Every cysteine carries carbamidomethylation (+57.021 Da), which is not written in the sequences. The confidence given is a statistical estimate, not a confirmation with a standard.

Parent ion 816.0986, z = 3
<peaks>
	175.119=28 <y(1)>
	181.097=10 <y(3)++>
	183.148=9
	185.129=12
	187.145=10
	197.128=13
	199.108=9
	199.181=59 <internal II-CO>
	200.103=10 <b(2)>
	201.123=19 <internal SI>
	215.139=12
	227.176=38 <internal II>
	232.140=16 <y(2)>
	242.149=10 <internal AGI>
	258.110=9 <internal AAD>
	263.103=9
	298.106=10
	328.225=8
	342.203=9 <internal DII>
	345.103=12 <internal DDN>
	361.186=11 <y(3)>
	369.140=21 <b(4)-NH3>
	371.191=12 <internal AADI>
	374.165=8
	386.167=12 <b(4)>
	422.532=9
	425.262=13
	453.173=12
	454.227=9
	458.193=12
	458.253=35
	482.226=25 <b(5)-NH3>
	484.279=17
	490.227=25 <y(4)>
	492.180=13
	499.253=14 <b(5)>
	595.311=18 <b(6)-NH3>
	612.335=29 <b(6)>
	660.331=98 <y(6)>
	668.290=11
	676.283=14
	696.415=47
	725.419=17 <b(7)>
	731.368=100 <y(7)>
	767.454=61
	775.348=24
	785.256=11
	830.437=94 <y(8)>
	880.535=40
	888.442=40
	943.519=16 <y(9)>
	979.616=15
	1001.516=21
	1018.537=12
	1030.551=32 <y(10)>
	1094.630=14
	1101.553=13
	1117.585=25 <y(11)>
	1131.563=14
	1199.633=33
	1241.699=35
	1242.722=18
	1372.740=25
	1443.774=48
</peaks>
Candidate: QAADIILLDDNFSSIVAGIEEGR
Confidence: 90%
Not ruled out: n/a
Formula: C106H172N28O38
Monoisotopic mass: 2445.2387 Da
Cleavages seen: 15 of 22
Observed mass: 2445.274 Da
Order taken from the database: Q1-A2, A3-D4, L8-F12, G18-I19

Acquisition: Digestion enzyme: trypsin. Ions fragmented via HCD.